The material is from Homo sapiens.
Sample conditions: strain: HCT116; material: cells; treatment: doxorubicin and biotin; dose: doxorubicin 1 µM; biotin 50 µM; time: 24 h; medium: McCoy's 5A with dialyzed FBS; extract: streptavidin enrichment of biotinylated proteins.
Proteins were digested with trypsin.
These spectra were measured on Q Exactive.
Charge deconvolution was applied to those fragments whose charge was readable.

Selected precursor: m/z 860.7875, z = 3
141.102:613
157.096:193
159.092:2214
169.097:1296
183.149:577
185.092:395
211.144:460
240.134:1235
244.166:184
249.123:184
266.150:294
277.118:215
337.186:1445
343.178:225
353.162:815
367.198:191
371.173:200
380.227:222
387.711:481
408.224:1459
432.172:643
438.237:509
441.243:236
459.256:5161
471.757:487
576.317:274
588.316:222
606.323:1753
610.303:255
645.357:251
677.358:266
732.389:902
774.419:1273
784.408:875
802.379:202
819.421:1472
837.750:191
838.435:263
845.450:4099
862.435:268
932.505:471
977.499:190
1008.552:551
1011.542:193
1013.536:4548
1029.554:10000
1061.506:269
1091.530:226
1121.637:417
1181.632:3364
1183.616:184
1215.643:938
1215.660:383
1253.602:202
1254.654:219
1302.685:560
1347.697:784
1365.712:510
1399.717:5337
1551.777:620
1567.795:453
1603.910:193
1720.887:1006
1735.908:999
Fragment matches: 141.102 (a2), 157.096 (int PS-CO), 159.092 (W immonium), 169.097 (b2), 183.149 (int PL-CO), 185.092 (int PS), 211.144 (int PL), 240.134 (int APA), 266.150 (b3), 337.186 (b4), 353.162 (int PSW-H2O), 367.198 (int APTP), 371.173 (int PSW), 380.227 (a5), 408.224 (b5), 438.237 (int PAAPT), 441.243 (y4-H2O), 459.256 (y4), 588.316 (b7-H2O), 606.323 (b7), 645.357 (y6), 732.389 (y7), 774.419 (b9), 784.408 (y15++), 819.421 (y8), 845.450 (b10), 932.505 (y9), 1011.542 (y10-H2O), 1013.536 (b12), 1029.554 (y10), 1181.632 (b14), 1215.643 (y11), 1347.697 (b16-H2O), 1365.712 (b16), 1399.717 (y13), 1551.777 (b17), 1567.795 (y15), 1735.908 (y17)
Proposed peptide: PAPAAPTPAAPAPAPSWPLSSSVPSQK
Est. probability: 99%
Formula: C118H182N30O35
Monoisotopic mass: 2579.3384 Da
Share of listed intensity explained: 87%
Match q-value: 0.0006
Protein match: Cellular tumor antigen p53 (TP53, P04637)
Protein positions: 75-101
Organism: Homo sapiens
Neutral mass: 2579.341 Da
Cleavage: one end was not made by the enzyme
Order not fixed by the main ion series: P1-A2, P6-T7, P8-A9, P11-A12, P13-A14, P15-S16, S22-V23, P24-K27